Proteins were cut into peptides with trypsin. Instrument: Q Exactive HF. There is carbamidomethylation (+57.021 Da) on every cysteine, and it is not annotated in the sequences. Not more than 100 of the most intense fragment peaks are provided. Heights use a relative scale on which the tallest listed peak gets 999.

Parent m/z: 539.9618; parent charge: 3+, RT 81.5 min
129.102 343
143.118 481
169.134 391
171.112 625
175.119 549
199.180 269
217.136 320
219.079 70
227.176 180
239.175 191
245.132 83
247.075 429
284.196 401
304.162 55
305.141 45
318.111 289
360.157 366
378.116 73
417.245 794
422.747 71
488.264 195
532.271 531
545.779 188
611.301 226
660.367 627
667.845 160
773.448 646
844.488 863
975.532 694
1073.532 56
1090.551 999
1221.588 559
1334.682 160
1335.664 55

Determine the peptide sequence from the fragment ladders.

Precursor m/z = 539.9618, charge = 3+, neutral mass = 1616.864 Da.

y-ion ladder, read starting at the C-terminus, from H2O plus a proton (19.018):
y1 175.119: +156.101 = R
y2 304.162: +129.043 = E
y3 417.245: +113.083 = L/I
y4 532.271: +115.026 = D
y5 660.367: +128.096 = K
y6 773.448: +113.081 = L/I
y7 844.488: +71.040 = A
y8 975.532: +131.044 = M
y9 1090.551: +115.019 = D
y10 1221.588: +131.037 = M
y11 1334.682: +113.094 = L/I
Step from the last y ion to MH+: 283.19 = a gap that this step does not resolve

b ions: N-terminus first, starting mass one proton (1.007):
b2 171.112: +170.105 = a gap that could be A + V, or G + L/I
b3 284.196: +113.084 = L/I

These steps get as far as <gap 170.105>LLMDMALKDLER, leaving the gaps open. I and L are not distinguished.

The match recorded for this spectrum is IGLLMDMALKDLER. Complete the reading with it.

IG accounts for the 170.105 gap (calc. 170.106).
Calculated mass 1616.863 Da; observed 1616.864 Da.

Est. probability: 0.99
Ions assigned:
y1 175.119
y2 304.162
y3 417.245
y4 532.271
y5 660.367
y6 773.448
y7 844.488
y7 2+ 422.747
y8 975.532
y8 2+ 488.264
y9 1090.551
y9 2+ 545.779
y10 1221.588
y10 2+ 611.301
y11 1334.682
y11 2+ 667.845
b2 171.112
b3 284.196
y9-NH3 1073.532
a2 143.118
int LL-CO 199.180
int LM-CO 217.136
int MD-CO 219.079
int LL 227.176
int LM 245.132
int MD 247.075
int DMA 318.111
int LMD 360.157
int MDM 378.116